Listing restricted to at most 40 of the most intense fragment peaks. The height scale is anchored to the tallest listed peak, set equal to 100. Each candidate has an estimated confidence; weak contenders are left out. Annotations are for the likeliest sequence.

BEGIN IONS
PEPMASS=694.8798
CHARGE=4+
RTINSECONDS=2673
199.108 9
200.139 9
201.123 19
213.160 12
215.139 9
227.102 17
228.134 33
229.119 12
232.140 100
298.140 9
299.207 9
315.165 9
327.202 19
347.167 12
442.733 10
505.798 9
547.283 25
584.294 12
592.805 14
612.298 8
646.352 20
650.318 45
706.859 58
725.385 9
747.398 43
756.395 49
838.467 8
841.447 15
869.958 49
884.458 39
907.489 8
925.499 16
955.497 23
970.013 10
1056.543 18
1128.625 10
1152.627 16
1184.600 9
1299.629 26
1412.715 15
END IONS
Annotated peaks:
y(2)	232.140
y(3)	347.167
y(5)	547.283
y(6)	646.352
y(7)	747.398
y(8)	884.458
y(8)^2+	442.733
y(9)	955.497
y(10)	1056.543
y(11)	1184.600
y(11)^2+	592.805
y(12)	1299.629
y(12)^2+	650.318
y(13)	1412.715
y(13)^2+	706.859
y(14)^2+	756.395
y(16)^2+	841.447
y(17)^2+	869.958
y(19)^2+	970.013
b(3)	298.140
b(6)	612.298
b(7)	725.385
b(8)	838.467
b(9)	925.499
b(12)	1152.627
y(6)-NH3^2+	315.165
y(11)-NH3^2+	584.294
b(9)-H2O	907.489
internal PE-CO	199.108
internal LS	201.123
internal IV	213.160
internal PE	227.102
internal IGG	228.134
internal ID	229.119
internal GKL	299.207
internal GGIV	327.202
ID: APEEGKLLSIGGIVIDQTAHTVTVDGR, 99%
PTMs: none
Molecular formula: C120H202N34O41
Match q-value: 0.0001
Precursor neutral mass: 2775.490 Da
Order taken from the database: A1-E3, E4-K6, T23-V24, G26-R27

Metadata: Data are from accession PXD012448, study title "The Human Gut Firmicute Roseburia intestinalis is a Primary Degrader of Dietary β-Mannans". Organism of origin: Roseburia intestinalis L1-82. Recorded for this sample: strain: L1-82; genome: PRJNA30005; medium: YCFA with 0.5% glucose; time: mid-exponential phase. The proteins underwent trypsin digestion. Instrument and fragmentation method: Q Exactive, HCD.